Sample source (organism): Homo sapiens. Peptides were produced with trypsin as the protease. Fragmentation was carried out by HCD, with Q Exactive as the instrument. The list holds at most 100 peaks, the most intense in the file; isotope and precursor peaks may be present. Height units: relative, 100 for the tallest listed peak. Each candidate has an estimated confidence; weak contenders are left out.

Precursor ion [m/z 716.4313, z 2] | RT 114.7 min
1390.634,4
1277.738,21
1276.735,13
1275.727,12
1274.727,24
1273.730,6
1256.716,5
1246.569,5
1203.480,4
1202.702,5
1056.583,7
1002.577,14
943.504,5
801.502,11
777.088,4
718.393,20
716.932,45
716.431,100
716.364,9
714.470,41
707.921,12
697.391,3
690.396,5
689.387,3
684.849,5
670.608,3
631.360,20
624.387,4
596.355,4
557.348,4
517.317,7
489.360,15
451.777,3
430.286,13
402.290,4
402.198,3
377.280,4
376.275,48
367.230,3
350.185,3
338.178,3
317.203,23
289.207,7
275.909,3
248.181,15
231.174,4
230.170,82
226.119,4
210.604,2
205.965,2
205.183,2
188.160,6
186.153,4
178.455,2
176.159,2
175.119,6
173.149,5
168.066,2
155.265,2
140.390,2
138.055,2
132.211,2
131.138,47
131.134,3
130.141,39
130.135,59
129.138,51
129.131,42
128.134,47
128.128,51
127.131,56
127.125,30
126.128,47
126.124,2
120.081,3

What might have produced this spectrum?
1. [+229.1629]-SLSNSPQLK[+229.1629] - near certain

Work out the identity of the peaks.
126.124 = tag reporter, 126.128 = tag reporter, 127.125 = tag reporter, 127.131 = tag reporter, 128.128 = tag reporter, 128.134 = tag reporter, 129.131 = tag reporter, 129.138 = tag reporter, 130.135 = tag reporter, 130.141 = tag reporter, 131.134 = tag reporter, 131.138 = tag reporter, 226.119 = int(PQ), 230.170 = tag ion, 231.174 = tag ion isotope, 289.207 = a1, 317.203 = b1, 376.275 = y1, 377.280 = y1 isotope, 402.198 = int(LSNS), 402.290 = a2, 430.286 = b2, 489.360 = y2, 517.317 = b3, 631.360 = b4, 690.396 = a5, 707.921 = precursor-17^2+, 714.470 = y4, 716.431 = precursor^2+, 716.932 = precursor^2+ isotope, 718.393 = b5, 801.502 = y5, 943.504 = b7, 1002.577 = y7, 1056.583 = b8